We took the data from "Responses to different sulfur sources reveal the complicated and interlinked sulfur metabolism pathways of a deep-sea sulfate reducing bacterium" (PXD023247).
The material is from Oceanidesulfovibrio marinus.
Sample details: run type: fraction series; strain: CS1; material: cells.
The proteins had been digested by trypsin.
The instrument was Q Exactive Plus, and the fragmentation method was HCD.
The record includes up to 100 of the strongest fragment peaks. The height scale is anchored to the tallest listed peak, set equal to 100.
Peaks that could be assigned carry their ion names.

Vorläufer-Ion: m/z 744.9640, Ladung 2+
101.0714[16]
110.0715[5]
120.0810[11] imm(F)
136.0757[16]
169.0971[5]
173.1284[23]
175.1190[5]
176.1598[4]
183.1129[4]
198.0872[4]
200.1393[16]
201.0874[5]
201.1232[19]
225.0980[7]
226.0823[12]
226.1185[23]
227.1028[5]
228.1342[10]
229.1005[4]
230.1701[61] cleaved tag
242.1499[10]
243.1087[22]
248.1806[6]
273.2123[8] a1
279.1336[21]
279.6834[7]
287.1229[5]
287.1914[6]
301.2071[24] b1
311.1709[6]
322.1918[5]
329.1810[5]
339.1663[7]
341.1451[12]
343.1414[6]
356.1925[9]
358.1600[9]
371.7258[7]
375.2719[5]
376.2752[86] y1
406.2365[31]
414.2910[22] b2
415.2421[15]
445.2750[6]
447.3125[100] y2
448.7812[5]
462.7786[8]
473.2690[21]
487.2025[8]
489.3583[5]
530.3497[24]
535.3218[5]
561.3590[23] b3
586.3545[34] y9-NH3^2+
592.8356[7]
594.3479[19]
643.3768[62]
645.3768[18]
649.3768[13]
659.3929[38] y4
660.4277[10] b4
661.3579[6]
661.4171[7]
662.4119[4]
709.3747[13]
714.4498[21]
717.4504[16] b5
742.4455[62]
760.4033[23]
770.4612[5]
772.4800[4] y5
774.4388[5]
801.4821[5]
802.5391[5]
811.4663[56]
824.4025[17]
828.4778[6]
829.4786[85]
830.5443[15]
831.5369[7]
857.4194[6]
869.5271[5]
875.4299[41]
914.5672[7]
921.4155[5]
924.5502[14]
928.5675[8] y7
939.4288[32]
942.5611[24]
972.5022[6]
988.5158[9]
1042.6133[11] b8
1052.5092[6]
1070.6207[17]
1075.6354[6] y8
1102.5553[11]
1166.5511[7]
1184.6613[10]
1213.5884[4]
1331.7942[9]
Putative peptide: (+229.16)-ALFVGLPDAK(+229.16)
Certainty: 99%
Mods: a TMT 6/10/11-plex tag on the N-terminus and a TMT 6/10/11-plex tag on K10; Molecular formula: C65[13C]8H119N13[15N]2O17; Calculated monoisotopic mass: 1487.9117 Da; Share of listed intensity explained: 29%; Bond coverage: 8 of 9; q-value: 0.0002; Order not fixed by the main ion series: P7-D8